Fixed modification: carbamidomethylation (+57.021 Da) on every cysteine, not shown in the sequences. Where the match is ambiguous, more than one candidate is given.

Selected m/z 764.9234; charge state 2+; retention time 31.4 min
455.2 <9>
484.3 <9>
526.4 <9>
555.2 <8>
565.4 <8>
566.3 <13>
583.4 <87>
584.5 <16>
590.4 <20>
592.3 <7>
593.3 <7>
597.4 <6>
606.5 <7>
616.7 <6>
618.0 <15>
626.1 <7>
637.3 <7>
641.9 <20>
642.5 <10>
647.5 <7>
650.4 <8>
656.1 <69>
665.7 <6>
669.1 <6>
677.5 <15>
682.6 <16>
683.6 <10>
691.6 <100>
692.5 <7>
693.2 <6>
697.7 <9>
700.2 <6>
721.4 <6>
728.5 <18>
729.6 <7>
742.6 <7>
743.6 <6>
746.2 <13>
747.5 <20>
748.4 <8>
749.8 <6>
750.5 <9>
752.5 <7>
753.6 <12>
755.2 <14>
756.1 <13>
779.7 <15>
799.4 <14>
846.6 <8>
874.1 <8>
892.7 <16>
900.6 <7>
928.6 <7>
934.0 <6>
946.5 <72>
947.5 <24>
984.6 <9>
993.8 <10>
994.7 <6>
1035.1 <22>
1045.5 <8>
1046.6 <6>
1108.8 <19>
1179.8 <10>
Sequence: KKQVVPVLTDAMAE
Estimated confidence: 99%
Molecular formula: C67H117N17O21S | Theoretical neutral mass: 1527.8331 Da | Precursor error: -0.5 ppm | Backbone bonds with an ion: 9 of 13 | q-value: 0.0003
Peak identities: b4 484.3, b5-H2O 565.4, b5-NH3 566.3, b5 583.4, b5 13C 584.5, b11 2+ 590.4, y6 637.3, b12 2+ 656.1, b13 2+ 691.6, y7 750.5, b7 779.7, b8 892.7, y9 946.5, y9 13C 947.5, b9 993.8, b9 13C 994.7, y10 1045.5, y10 13C 1046.6, b10 1108.8, b11 1179.8

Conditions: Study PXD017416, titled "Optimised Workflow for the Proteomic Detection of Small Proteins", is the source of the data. Species of origin: Bacillus subtilis subsp. subtilis str. 168. Digestion enzyme: trypsin. For these spectra the fragmentation method was CID. Fragment m/z values are accurate only to about 0.5.